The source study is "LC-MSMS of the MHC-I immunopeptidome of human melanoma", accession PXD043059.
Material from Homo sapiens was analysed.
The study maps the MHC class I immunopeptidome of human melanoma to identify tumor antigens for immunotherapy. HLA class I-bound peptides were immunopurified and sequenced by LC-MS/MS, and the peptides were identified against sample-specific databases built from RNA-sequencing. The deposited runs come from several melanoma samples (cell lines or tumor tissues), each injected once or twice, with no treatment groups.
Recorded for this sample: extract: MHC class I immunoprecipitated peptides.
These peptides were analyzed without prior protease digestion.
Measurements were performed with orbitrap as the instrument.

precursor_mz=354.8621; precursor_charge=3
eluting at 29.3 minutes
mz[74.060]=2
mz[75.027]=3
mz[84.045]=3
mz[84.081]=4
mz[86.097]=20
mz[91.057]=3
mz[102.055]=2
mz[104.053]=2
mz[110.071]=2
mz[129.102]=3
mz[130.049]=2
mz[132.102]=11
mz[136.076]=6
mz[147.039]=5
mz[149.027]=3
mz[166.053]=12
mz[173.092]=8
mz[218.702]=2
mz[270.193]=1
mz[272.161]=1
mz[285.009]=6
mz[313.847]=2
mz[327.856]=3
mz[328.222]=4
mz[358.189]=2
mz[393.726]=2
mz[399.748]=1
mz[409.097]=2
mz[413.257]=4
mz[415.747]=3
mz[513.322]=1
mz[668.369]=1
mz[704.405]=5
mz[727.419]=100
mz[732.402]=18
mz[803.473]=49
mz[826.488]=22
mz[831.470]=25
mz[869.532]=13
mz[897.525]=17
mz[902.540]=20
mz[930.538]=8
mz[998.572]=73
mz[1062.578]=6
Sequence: RLVRSDVAM[Oxidation] (99%)
Modified residues: oxidation on M9
Elemental formula: C43H79N15O14S
Theoretical neutral mass: 1061.5652 Da
Bonds covered: 4 of 8
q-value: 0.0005
Protein match: Lon protease homolog 2, peroxisomal (LONP2, Q86WA8)
Protein positions: 759-767
Taxon: Homo sapiens
Residues the ladder does not order: R1-L2, V3-D6
Labelled peaks: 727.419 b6; 826.488 b7; 86.097 immonium L/I; 897.525 b8; 869.532 a8; 166.053 y1; 173.092 y2-CH4SO; 1062.578 p; 104.053 immonium M; 102.055 y1-CH4SO; 272.161 y3-CH4SO; 270.193 b2